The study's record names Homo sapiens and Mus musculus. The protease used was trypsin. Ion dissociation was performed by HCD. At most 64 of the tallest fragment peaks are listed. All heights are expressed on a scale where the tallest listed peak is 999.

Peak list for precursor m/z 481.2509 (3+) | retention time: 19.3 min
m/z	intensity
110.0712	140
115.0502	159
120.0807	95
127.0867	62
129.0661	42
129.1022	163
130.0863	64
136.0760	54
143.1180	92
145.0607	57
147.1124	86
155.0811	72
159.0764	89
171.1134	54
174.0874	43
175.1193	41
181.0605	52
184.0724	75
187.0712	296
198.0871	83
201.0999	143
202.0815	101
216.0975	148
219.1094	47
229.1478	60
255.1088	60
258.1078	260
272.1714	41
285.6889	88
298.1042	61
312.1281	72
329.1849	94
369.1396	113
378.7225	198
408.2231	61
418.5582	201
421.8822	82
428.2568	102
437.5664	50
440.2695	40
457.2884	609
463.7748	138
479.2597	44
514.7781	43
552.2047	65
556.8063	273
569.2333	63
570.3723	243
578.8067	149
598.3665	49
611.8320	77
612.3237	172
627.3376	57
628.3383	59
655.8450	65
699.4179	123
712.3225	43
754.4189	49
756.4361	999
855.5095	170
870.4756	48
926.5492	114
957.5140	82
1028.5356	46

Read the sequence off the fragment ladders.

Precursor record: m/z 481.2509 | charge 3+ | neutral mass 1440.731 Da.

Here is the y series, read from the C-terminus and starting from water plus a proton (19.018):
y1 147.1124: +128.0946 = K
y 457.2884: +310.1760 = a gap, left open
y 570.3723: +113.0839 = L/I
y 699.4179: +129.0456 = E
y 756.4361: +57.0182 = G
y 855.5095: +99.0734 = V
y 926.5492: +71.0397 = A
MH+ - last y ion: 515.19 = a gap, left open

Starting from a proton (1.007), the b series reads from the N-terminus:
b 115.0502: +114.0429 = possibly N, or G + G
b 202.0815: +87.0313 = S

Across the two ladders, b 202.0815 to the complement of y 926.5492: 314.11 = a gap, left open

These singly charged ions give only part of the sequence: [114.0429]S[314.11]AVGEL[310.1760]K. Leu and Ile weigh the same, so both are written L.

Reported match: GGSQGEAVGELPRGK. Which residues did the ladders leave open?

114.0429 = GG (calculated 114.043)
314.11 = QGE (calculated 314.123)
310.1760 = PRG (calculated 310.175)
Calculated mass 1440.732 Da; observed 1440.731 Da.

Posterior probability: 99%
What each peak is: {"115.0502": "b2", "129.1022": "y1-18", "130.0863": "y1-17", "143.1180": "int AV-28", "145.0607": "int GS", "147.1124": "y1", "159.0764": "int GE-28", "171.1134": "int AV", "174.0874": "a3", "184.0724": "b3-18", "187.0712": "int GE", "198.0871": "int SQ-18", "202.0815": "b3", "216.0975": "int SQ", "229.1478": "y4^2", "258.1078": "int GEA", "285.6889": "y5^2", "312.1281": "b4-18", "378.7225": "y7^2", "428.2568": "y8^2", "457.2884": "y4", "463.7748": "y9^2", "556.8063": "y11^2", "569.2333": "b7-18", "570.3723": "y5", "611.8320": "y12-18^2", "612.3237": "y12-17^2", "655.8450": "y13-17^2", "699.4179": "y6", "756.4361": "y7", "855.5095": "y8", "926.5492": "y9"}